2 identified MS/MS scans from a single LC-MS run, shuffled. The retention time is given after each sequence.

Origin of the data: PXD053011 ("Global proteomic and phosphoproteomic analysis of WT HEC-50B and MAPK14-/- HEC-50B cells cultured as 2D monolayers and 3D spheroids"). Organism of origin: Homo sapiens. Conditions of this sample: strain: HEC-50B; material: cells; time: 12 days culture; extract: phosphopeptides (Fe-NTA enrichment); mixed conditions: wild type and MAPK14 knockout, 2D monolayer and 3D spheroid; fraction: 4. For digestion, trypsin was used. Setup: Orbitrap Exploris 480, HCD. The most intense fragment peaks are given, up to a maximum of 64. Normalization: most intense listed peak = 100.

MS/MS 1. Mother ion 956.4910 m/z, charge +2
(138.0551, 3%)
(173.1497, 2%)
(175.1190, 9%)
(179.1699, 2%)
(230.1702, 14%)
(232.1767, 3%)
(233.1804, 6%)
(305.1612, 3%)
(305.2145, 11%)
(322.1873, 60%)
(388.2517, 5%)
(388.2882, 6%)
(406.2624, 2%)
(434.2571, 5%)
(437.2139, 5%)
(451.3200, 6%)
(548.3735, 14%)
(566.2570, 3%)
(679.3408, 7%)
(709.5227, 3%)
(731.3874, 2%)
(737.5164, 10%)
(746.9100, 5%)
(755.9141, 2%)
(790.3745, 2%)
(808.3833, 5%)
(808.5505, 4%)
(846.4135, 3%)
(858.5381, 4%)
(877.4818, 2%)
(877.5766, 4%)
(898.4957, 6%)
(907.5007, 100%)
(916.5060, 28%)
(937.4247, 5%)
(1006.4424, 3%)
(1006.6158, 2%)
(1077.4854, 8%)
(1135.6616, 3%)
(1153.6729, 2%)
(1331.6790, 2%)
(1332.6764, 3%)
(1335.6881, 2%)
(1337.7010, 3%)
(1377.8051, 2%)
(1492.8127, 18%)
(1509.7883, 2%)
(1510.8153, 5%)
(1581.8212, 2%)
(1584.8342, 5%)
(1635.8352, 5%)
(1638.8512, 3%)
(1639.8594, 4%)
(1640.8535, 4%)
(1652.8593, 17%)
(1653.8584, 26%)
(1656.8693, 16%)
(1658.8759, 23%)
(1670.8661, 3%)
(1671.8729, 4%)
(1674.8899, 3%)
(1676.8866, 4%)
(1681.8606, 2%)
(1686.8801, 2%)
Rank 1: [+304.2071]-K[+304.2071]AS[+79.9663]EEIEDFR
Estimated probability: 99%
Assigned peaks: 175.1190 y1, 305.1612 y2-NH3, 305.2145 whole tag, 322.1873 y2, 437.2139 y3, 566.2570 y4, 679.3408 y5, 709.5227 a1, 737.5164 b1, 746.9100 b8-H3PO4++, 790.3745 y6-H2O, 808.3833 y6, 808.5505 b2, 877.5766 b3-H3PO4, 907.5007 prec-H3PO4++, 937.4247 y7, 1006.4424 y8-H3PO4, 1006.6158 b4-H3PO4, 1077.4854 y9-H3PO4, 1135.6616 b5-H3PO4, 1492.8127 b8-H3PO4
RT (min): 48.4

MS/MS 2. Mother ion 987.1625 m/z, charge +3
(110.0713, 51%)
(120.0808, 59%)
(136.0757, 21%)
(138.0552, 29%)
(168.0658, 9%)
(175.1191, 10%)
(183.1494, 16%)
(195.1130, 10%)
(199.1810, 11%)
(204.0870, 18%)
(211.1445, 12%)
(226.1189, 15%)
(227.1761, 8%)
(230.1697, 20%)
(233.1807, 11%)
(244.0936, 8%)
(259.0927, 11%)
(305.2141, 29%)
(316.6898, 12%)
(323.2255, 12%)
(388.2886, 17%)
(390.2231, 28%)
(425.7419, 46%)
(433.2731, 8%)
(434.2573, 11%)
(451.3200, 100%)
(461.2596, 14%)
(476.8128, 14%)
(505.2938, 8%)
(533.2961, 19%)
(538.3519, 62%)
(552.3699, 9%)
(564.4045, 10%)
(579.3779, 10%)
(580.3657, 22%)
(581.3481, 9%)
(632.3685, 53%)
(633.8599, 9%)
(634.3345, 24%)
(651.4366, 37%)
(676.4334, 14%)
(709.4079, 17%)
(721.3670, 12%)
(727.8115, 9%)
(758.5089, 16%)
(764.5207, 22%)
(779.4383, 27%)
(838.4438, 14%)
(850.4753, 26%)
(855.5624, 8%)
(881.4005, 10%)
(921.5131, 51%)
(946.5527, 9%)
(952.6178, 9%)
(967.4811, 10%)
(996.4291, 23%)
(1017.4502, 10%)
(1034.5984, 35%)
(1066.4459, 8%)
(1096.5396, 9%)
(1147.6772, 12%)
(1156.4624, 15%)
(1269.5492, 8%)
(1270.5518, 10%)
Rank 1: [+304.2071]-GGNVFAALIQDQSEEEEEEEK[+304.2071]
Estimated probability: 99%
Assigned peaks: 120.0808 imm F, 305.2141 whole tag, 451.3200 y1, 533.2961 b3, 580.3657 y2, 632.3685 b4, 709.4079 y3, 779.4383 b5, 838.4438 y4, 850.4753 b6, 921.5131 b7, 967.4811 y5, 1034.5984 b8, 1096.5396 y6, 1147.6772 b9
RT (min): 76.3